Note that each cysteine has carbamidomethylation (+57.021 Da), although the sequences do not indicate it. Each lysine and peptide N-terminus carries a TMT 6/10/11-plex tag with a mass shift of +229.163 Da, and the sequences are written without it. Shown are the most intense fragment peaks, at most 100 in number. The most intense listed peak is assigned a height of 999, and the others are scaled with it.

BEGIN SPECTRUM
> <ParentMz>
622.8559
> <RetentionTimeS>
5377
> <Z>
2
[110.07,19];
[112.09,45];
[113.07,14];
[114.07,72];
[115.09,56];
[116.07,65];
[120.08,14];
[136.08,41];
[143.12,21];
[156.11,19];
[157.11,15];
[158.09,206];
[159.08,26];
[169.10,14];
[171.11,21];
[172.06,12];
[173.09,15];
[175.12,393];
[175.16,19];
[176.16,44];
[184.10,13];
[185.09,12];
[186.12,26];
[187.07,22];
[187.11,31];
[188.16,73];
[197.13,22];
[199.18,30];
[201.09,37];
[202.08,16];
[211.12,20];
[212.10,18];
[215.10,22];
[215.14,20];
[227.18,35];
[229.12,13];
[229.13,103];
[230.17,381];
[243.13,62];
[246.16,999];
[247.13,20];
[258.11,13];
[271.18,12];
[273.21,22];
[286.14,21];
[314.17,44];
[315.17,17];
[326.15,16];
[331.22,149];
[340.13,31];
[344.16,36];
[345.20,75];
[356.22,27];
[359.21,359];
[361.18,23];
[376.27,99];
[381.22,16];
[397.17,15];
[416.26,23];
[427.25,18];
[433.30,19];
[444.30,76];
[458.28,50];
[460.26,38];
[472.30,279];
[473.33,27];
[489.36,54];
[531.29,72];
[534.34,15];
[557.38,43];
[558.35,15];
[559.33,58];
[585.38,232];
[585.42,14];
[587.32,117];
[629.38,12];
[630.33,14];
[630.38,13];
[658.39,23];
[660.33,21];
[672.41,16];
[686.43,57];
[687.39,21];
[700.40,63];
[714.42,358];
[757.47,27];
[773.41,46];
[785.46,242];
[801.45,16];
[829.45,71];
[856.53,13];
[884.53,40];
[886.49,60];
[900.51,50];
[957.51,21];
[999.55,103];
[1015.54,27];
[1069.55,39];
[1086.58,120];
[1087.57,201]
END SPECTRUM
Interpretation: ELLEAVDAR
Confidence in the match: almost certain, 99%
Modified residues: only the fixed ones | Theoretical neutral mass: 1243.6975 Da | Precursor mass error: -0.2 ppm | Share of listed intensity explained: 70% | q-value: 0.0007 | Organism: Homo sapiens
Peak annotations: 112.09 R-NH3 immonium, 143.12 int AV-CO, 157.11 y1-H2O, 158.09 y1-NH3, 159.08 int DA-CO, 171.11 int AV, 173.09 int EA-CO, 175.12 y1, 187.07 int DA, 187.11 int VD-CO, 199.18 int LL-CO, 201.09 int EA, 215.10 int VD, 215.14 int LE-CO, 227.18 int LL, 229.13 y2-NH3, 230.17 cleaved tag, 243.13 int LE, 246.16 y2, 286.14 int AVD, 314.17 int LEA, 331.22 a1, 344.16 y3-NH3, 356.22 int LLE, 359.21 b1, 361.18 y3, 427.25 int LLEA, 444.30 a2, 472.30 b2, 531.29 y5, 557.38 a3, 585.38 b3, 660.33 y6, 686.43 a4, 714.42 b4, 757.47 a5, 773.41 y7, 785.46 b5, 856.53 a6, 884.53 b6, 886.49 y8, 999.55 b7

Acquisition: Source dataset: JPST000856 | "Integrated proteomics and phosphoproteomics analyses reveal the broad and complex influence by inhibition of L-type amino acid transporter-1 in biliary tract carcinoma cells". The sample derives from Homo sapiens. Conditions of this sample: strain: KKU-213; material: biliary tract cancer cells; extract: whole proteome. Protein cleavage by trypsin. What were the spectra measured on? Q Exactive.